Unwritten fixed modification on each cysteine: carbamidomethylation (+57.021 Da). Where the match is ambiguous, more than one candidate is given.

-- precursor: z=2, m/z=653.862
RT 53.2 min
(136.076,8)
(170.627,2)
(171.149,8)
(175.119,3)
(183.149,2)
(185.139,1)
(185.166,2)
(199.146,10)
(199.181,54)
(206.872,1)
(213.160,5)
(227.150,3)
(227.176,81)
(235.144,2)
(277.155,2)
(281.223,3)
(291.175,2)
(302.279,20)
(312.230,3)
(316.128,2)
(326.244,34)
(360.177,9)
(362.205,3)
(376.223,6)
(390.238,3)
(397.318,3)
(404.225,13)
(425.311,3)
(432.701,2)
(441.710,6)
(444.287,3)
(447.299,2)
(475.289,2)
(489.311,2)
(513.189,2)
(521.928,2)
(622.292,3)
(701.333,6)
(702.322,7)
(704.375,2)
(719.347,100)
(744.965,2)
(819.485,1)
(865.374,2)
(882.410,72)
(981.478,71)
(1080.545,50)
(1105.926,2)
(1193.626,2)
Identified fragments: 227.18 [b2], 981.48 [y7], 199.18 [a2], 1080.55 [y8], 326.24 [b3], 213.16 [internal-LV], 175.12 [y1], 185.17 [internal-LV-CO], 1193.63 [y9]
Peptide: LLVHQRM(+15.99)HTR, 90%
Monoisotopic mass: 1305.7088 Da
Explained intensity: 48%
Cleavages seen: 4 of 9
Organism: Homo sapiens
Order taken from the database: H4-T9

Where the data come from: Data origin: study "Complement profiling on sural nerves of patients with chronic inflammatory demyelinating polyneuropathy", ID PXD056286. The sample comes from Homo sapiens. Sural nerve biopsies from patients with chronic inflammatory demyelinating polyneuropathy (CIDP) were profiled for complement involvement using label-free proteomics. CIDP nerves were compared with non-diseased control nerves. The sample: material: sural nerve. Digestion enzyme: trypsin. Acquisition details: instrument Q Exactive HF, fragmentation HCD.